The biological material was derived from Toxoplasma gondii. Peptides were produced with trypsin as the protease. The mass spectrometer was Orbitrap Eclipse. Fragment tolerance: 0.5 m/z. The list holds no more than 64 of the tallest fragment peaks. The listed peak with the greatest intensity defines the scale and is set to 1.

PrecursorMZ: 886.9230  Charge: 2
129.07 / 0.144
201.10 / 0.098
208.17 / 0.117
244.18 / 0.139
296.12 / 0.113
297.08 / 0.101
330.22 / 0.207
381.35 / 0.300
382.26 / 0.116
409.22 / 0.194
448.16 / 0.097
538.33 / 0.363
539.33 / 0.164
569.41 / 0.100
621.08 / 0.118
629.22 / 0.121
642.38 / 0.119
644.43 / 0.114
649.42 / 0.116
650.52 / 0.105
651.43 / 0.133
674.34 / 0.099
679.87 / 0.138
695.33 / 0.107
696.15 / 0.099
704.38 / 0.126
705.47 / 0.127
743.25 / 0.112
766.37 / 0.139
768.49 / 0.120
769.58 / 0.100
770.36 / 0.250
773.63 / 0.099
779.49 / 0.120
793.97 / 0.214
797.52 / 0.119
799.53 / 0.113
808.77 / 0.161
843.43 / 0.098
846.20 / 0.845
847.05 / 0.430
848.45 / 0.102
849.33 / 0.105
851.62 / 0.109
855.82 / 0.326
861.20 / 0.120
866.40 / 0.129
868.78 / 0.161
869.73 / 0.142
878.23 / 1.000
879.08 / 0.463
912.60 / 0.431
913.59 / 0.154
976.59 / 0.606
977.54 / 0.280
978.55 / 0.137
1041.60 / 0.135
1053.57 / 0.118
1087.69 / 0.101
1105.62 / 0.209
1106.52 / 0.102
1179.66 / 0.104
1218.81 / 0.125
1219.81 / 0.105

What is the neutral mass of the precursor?
Mass (neutral) 1771.831 Da, computed as (m/z − 1.00728) × 2.

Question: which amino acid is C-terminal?
Arginine (R).

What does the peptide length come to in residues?
Residue count: 15.

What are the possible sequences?
QPSLELEPLAEDEM(ox)R
How sure: 0.99
Close rivals: -

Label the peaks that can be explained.
b2-H2O+ (208.17), b3-NH3+ (296.12), b4-NH3+ (409.22), b5-NH3+ (538.33), b5-NH3+ M+1 (539.33), b6-NH3+ (651.43), y11++ (674.34), y5+ (695.33), y6+ (766.37), b7-H2O+ (779.49), b7+ (797.52), precursor-H2O++ (878.23), y8+ (976.59), y8+ M+1 (977.54), y9+ (1105.62), y9+ M+1 (1106.52), y10+ (1218.81), y10+ M+1 (1219.81)

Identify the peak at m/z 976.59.
The signal at m/z 976.59 is annotated y8+: the last 8 residues (PLAEDEMR), charge 1+.